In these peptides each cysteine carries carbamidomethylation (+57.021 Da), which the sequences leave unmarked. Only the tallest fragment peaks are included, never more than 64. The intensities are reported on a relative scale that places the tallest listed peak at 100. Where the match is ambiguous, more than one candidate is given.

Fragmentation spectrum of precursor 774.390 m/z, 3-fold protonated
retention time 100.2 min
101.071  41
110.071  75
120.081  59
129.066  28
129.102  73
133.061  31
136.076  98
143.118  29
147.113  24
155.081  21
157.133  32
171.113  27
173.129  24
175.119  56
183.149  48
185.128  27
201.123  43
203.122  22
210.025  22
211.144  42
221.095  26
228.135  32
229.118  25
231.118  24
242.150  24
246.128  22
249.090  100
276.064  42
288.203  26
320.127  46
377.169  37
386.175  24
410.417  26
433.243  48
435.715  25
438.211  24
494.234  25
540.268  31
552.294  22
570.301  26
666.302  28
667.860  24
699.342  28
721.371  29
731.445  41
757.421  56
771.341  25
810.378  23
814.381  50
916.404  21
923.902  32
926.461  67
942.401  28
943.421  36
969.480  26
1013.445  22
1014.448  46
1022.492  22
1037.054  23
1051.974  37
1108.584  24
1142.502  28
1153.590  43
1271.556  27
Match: M(ox)TAISNHVVQAGGIVQEHPLGF
Confidence in the match: 90%
PTMs: oxidation on M1
Elemental formula: C102H161N29O31S
Calculated monoisotopic mass: 2320.1634 Da
Intensity explained: 38%
Bonds covered: 10 of 21
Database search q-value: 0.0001
Protein match: Very long-chain specific acyl-CoA dehydrogenase, mitochondrial (DPMN_134147, A0A9D4FVQ1)
Location: 312-333
Observed mass: 2320.148 Da
Assignments: 249.090 -> b2 | 110.071 -> Imm-H | 926.461 -> y8 | 120.081 -> Imm-F | 433.243 -> y4 | 320.127 -> b3 | 1153.590 -> y11 | 101.071 -> Imm-Q | 377.169 -> b7-H2O++ | 228.135 -> int GGI | 540.268 -> b10-H2O++ | 699.342 -> y6 | 221.095 -> a2 | 969.480 -> b9 | 570.301 -> y5 | 494.234 -> int VQEH | 435.715 -> b8++ | 771.341 -> b7 | 386.175 -> b7++ | 438.211 -> int SNHV | 810.378 -> y7-NH3 | 1037.054 -> y20++

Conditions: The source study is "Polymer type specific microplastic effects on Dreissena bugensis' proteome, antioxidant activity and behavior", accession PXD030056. The origin of the sample is Dreissena rostriformis bugensis. Sample conditions: material: digestive gland. The peptides result from digestion with trypsin. What were the spectra measured on? Q Exactive HF-X.